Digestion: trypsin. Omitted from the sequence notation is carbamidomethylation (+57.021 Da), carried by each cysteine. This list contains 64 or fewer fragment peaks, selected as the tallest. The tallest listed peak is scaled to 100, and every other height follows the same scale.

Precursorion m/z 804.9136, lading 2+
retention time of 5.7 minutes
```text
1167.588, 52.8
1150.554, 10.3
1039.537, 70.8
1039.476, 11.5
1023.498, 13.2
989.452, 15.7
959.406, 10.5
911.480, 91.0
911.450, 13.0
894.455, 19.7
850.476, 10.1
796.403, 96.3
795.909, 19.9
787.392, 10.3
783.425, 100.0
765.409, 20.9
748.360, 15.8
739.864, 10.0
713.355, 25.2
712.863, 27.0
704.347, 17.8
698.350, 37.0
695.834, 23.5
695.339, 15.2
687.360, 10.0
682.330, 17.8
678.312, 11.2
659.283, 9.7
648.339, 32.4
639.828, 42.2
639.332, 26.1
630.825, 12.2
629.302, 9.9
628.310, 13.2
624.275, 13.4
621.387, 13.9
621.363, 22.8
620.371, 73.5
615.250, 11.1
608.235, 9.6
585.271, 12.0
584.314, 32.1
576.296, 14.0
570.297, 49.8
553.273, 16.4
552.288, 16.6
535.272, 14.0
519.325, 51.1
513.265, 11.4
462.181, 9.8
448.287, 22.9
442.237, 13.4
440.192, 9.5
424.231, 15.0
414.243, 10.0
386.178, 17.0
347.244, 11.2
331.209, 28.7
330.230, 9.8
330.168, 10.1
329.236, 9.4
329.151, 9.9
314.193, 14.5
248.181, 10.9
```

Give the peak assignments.
y7 (783.425) | p-NH3(2+) (796.403) | y8 (911.480) | y6 (620.371) | y9 (1039.537) | y10 (1167.588) | b5 (570.297) | y11-NH3(2+) (639.828) | b6 (698.350) | y11(2+) (648.339) | y10(2+) (584.314) | y12(2+) (712.863) | y11-H2O(2+) (639.332) | y7-H2O (765.409) | p-H2O(2+) (795.909) | y8-NH3 (894.455) | y12-NH3(2+) (704.347) | b5-H2O (552.288) | y13(2+) (748.360) | b8 (989.452) | b4 (442.237) | y10-NH3 (1150.554) | y13-NH3(2+) (739.864)

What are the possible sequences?
LAEQQQQYTATVTK (0.99)

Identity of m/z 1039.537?
The signal at m/z 1039.537 is annotated y9: the last 9 residues (QQYTATVTK), charge 1+.

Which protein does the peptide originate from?
Centrosomal protein of 72 kDa (Cep72, Q9D3R3), residues 487 to 500.

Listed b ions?
b4, b5, b6 and b8.